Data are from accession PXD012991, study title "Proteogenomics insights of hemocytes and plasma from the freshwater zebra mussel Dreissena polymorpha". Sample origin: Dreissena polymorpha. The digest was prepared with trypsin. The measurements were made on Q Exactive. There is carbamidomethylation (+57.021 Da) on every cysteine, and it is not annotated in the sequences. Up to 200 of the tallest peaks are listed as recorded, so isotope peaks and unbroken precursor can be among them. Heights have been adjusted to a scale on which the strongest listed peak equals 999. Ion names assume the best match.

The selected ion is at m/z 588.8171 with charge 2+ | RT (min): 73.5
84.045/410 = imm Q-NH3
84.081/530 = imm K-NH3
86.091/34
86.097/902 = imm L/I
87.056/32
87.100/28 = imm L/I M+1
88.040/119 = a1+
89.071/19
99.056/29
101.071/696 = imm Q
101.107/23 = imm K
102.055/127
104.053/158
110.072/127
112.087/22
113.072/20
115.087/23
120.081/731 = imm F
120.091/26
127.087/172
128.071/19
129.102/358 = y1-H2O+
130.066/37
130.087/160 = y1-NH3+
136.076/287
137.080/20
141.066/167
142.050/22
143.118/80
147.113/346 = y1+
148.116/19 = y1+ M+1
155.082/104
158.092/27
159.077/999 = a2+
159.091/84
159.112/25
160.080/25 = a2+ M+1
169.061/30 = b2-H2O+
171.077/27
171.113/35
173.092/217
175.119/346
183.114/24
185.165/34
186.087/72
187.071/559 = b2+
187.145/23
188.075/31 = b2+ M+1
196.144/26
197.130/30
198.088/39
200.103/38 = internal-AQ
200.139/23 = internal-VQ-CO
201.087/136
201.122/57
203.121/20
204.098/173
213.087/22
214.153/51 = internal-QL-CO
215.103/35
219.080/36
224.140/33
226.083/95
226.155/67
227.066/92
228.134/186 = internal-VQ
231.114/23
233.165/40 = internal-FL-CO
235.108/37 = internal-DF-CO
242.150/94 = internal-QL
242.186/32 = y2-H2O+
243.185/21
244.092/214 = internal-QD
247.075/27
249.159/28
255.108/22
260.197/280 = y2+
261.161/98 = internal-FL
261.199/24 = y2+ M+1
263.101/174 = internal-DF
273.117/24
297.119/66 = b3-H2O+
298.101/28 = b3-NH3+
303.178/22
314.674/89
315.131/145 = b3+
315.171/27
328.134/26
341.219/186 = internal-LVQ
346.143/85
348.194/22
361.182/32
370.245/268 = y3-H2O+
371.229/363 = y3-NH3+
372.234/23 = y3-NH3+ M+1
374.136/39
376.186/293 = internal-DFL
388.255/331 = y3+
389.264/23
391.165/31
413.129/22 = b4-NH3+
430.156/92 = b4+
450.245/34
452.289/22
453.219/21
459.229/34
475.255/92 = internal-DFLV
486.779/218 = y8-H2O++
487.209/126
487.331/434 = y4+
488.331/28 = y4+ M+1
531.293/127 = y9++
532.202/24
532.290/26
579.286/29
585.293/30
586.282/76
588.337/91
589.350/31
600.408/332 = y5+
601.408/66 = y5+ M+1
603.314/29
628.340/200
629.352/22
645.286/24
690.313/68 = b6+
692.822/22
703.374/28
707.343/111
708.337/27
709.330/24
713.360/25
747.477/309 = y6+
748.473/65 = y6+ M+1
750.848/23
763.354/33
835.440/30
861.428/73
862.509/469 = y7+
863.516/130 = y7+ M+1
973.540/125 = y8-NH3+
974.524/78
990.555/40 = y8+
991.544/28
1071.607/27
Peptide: DAQDFLVQLK
Confidence: 99%
Modifications: none; Precursor mass error: +0.9 ppm; Matched intensity: 69%; Cleavages seen: 9 of 9; Protein: Eukaryotic translation initiation factor 3 subunit A (DPMN_164992, A0A9D4EW33); Residues: 759-768; Observed mass: 1175.620 Da; Order not shown by the fragments: none